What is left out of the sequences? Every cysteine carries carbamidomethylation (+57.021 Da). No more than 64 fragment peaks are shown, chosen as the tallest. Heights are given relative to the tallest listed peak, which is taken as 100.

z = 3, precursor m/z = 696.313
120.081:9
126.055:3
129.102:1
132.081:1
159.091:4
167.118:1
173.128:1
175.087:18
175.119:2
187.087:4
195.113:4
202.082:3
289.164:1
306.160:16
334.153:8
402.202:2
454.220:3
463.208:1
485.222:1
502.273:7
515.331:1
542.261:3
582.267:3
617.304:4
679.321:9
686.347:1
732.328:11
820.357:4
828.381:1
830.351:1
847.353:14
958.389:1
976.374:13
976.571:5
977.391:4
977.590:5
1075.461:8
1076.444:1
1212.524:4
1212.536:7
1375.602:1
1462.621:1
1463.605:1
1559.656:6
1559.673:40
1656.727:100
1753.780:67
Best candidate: FWPPPSYHVEN[+0.9840]DDNVNR
Estimated probability: 99%
Modifications: deamidation on N11
Theoretical neutral mass: 2085.9181 Da
Share of listed intensity explained: 79%
Backbone bonds with an ion: 12 of 16
Protein: Interferon-inducible double-stranded RNA-dependent protein kinase activator A homolog isoform X1 (LOC113498572, A0A7E5W1E9)
Residues: 194-210
Taxon: Trichoplusia ni
Neutral mass: 2085.917 Da
Order not shown by the fragments: F1-W2, S6-Y7, V9-E10, N14-V15
Peaks accounted for: 120.081 immonium F; 159.091 immonium W; 167.118 internal-PP-CO; 175.119 y1; 195.113 internal-PP; 289.164 y2; 306.160 a2; 334.153 b2; 502.273 y4; 542.261 internal-PPPSY; 582.267 internal-PPSYH; 617.304 y5; 679.321 internal-PPPSYH; 732.328 y6; 820.357 y14-NH3++; 847.353 y7; 958.389 y8-H2O; 1075.461 y9; 1212.524 y10; 1462.621 y12; 1559.673 y13; 1656.727 y14; 1753.780 y15

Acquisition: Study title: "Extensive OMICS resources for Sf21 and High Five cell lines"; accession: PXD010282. Organisms in this study: Spodoptera frugiperda and Trichoplusia ni. The sample: strain: High Five; material: cells; extract: tryptic peptides, high pH reversed-phase prefractionated; method: MaxQuant Andromeda peak list, HCD FTMS. Protease: trypsin. The software merged each recognised isotope cluster into one peak at charge 1.